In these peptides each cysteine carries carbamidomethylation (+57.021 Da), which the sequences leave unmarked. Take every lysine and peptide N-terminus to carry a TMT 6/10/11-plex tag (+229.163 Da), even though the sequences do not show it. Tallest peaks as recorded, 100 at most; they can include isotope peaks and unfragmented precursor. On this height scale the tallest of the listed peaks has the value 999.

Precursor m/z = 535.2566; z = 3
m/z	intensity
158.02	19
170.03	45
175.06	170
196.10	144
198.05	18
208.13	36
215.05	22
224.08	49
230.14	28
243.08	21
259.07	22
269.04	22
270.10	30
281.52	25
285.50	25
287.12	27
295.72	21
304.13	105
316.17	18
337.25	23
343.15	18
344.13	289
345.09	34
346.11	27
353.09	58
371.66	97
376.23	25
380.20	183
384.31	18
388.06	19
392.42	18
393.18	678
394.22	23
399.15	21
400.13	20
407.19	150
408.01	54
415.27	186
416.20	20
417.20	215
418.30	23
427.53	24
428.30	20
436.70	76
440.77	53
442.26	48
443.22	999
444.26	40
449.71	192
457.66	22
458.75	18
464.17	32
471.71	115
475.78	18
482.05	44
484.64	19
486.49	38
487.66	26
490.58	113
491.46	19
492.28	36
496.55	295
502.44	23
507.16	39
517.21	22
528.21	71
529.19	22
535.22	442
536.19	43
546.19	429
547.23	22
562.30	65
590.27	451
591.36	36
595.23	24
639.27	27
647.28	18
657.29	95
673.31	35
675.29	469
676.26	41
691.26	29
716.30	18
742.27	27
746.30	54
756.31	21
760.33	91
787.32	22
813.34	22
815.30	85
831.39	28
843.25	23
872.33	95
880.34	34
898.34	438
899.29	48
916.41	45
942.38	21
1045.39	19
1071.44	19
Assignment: NVFTS[+79.9663]AEELER, high
Calculated mass: 1602.7494 Da | Precursor mass error: -0.9 ppm | Explained intensity: 47% | Backbone bonds with an ion: 10 of 10 | Order not fixed by the main ion series: none
What each peak is:
* 175.06 = y1+ +R
* 304.13 = y2+ +E
* 417.20 = y3+ +L
* 546.19 = y4+ +E
* 675.29 = y5+ +E
* 746.30 = y6+ +A
* 344.13 = b1+ +N
* 443.22 = b2+ +V
* 590.27 = b3+ +F
* 691.26 = b4+ +T
* 287.12 = y2-NH3+
* 399.15 = y3-H2O+
* 528.21 = y4-H2O+
* 657.29 = y5-H2O+
* 815.30 = y7-H3PO4+
* 916.41 = y8-H3PO4+
* 673.31 = b4-H2O+
* 760.33 = b5-H3PO4+
* 831.39 = b6-H3PO4+
* 415.27 = a2+
* 562.30 = a3+
* 418.30 = y3+ iso1
* 444.26 = b2+ iso1
* 547.23 = y4+ iso1
* 591.36 = b3+ iso1
* 676.26 = y5+ iso1

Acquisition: The sample under study is from Homo sapiens. These spectra were measured on Orbitrap Fusion. Expect fragment mass errors of up to 0.5 m/z.